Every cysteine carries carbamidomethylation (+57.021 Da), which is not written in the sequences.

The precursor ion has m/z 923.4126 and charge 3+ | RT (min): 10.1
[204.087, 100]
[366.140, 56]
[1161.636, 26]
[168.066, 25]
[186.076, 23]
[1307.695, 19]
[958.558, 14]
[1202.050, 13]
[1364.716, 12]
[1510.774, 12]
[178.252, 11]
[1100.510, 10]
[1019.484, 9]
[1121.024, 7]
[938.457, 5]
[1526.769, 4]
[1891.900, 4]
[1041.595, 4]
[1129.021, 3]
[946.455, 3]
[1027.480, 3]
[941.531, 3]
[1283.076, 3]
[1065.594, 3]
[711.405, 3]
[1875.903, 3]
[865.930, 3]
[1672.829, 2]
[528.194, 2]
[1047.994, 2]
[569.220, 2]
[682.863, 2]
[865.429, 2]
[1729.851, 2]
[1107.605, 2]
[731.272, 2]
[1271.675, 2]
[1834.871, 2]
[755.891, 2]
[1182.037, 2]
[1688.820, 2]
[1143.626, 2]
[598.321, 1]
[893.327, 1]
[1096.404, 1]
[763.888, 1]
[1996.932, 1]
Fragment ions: 598.32: b6+, 711.41: b7+ +I, 168.07: HexNAc-2H2O, 186.08: HexNAc-H2O, 204.09: HexNAc, 366.14: HexHexNAc, 528.19: Hex2HexNAc, 682.86: Y2++, 755.89: Y2+Fuc++, 763.89: Y3++, 958.56: Y0+, 1161.64: Y1+, 1307.70: Y1+Fuc+, 1364.72: Y2+, 1510.77: Y2+Fuc+, 1526.77: Y3+, 1688.82: Y4+
First choice: TPLTAN(+1809.67)ITK
Assignment confidence: good
PTMs: an N-glycan of composition HexNAc5Hex4Fuc1 on N6
Monoisotopic mass: 2767.2156 Da
Intensity explained: 73%
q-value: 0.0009
Precursor neutral mass: 2767.216 Da

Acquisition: Source species: Homo sapiens. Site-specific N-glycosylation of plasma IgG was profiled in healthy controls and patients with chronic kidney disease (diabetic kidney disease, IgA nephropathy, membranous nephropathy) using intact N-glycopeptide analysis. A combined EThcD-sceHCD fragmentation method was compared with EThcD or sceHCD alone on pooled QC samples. The digesting enzyme was trypsin. Acquired on Orbitrap Fusion Lumos with HCD.